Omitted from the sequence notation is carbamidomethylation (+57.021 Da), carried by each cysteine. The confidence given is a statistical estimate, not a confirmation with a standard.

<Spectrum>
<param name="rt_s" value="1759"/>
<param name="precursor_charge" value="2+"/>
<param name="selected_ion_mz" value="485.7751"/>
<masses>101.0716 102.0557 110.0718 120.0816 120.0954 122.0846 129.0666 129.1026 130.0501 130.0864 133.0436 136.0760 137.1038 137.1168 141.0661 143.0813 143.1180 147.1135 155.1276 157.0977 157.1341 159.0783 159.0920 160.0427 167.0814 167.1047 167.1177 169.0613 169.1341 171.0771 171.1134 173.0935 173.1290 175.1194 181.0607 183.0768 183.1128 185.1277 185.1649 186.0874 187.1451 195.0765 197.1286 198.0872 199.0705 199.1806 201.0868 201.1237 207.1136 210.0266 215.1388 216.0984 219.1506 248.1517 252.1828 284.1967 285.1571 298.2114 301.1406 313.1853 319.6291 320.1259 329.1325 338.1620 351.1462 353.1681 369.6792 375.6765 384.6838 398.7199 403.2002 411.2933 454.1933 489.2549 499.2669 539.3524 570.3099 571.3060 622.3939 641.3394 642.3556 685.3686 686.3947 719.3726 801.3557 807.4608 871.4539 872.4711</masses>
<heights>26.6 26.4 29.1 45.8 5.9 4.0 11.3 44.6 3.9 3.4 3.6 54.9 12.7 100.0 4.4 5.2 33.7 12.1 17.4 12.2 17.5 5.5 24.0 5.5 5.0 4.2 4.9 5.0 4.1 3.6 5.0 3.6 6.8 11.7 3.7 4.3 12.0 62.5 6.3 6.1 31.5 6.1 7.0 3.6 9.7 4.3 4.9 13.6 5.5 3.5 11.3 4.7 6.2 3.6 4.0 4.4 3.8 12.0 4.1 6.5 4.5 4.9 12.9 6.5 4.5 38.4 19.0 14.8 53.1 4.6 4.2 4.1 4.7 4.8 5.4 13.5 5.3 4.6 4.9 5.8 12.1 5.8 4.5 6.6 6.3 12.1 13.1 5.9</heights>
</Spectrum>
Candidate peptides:
* VGQM(ox)QILR(+10) (85%)
Calculated mass: 969.5305 Da
Intensity explained: 19%
Backbone bonds with an ion: 7 of 7
Protein match: WASH complex subunit 5 (WASHC5, Q12768)
Protein positions: 951-958
Measured neutral mass: 969.536 Da
Labelled peaks:
m/z 101.0716: imm. Q
m/z 129.1026: a2
m/z 157.0977: b2
m/z 167.1177: y1-H2O
m/z 185.1277: y1
m/z 285.1571: b3
m/z 298.2114: y2
m/z 411.2933: y3
m/z 539.3524: y4
m/z 622.3939: y5-CH4SO
m/z 686.3947: y5
m/z 871.4539: y7

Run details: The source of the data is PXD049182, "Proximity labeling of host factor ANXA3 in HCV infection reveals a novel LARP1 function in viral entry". Conditions of this sample: organism: Homo sapiens; hepatitis C virus; strain: Huh7.5; material: cell lysate streptavidin pull-down; extract: biotinylated proteins, streptavidin enrichment, in-gel trypsin digest. Proteins were digested with trypsin. Instrument and fragmentation method: Q Exactive, HCD.